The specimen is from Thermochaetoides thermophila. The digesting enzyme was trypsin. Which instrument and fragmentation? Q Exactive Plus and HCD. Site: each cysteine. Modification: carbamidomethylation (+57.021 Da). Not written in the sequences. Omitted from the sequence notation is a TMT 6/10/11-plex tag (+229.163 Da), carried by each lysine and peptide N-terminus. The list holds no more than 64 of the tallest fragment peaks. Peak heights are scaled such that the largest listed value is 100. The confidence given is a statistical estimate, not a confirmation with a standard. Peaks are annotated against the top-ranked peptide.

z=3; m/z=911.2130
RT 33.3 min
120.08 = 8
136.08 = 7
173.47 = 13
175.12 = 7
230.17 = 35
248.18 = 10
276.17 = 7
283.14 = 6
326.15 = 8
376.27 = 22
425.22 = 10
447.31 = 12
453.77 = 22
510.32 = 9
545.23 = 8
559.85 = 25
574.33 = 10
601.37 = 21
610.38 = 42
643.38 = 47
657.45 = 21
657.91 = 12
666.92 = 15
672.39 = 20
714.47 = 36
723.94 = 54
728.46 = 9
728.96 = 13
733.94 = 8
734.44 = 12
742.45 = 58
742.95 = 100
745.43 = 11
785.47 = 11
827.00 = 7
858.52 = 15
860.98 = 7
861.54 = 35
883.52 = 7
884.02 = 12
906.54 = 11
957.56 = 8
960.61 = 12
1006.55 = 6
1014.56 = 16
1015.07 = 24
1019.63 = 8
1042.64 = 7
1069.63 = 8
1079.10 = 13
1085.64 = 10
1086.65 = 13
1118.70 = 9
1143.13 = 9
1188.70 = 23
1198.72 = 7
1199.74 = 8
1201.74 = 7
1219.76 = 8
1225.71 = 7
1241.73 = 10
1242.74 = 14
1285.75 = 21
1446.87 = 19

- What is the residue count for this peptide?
  Number of residues: 19.

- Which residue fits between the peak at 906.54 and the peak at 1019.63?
  Difference 113.09, in line with leucine or isoleucine (L/I) (residue mass 113.08).

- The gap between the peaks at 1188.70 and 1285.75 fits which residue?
  Subtraction gives 97.05, which matches the residue mass of proline (P) (97.05).

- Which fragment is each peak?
  120.08: immonium F
230.17: intact tag
326.15: PPM internal
376.27: y1
425.22: PPMV internal
447.31: y2
453.77: b4(2+)
510.32: b5(2+)
559.85: b6(2+)
601.37: b7-18(2+)
610.38: b7(2+)
643.38: y10(2+)
657.45: y4
657.91: b8-18(2+)
666.92: b8(2+)
714.47: y5
723.94: b9(2+)
861.54: y6
906.54: b4
960.61: y7
1019.63: b5
1118.70: b6
1188.70: y9
1201.74: b7-18
1285.75: y10
1446.87: b9

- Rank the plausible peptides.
  GKFDLVTINPPMVFGPLAK [0.99]

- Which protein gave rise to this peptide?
  Cinnamyl-alcohol dehydrogenase-like protein (CTHT_0001570, G0RZ36, Chaetomium thermophilum), residues 189 to 207.

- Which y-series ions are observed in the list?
  y1, y2, y4, y5, y6, y7, y9 and y10.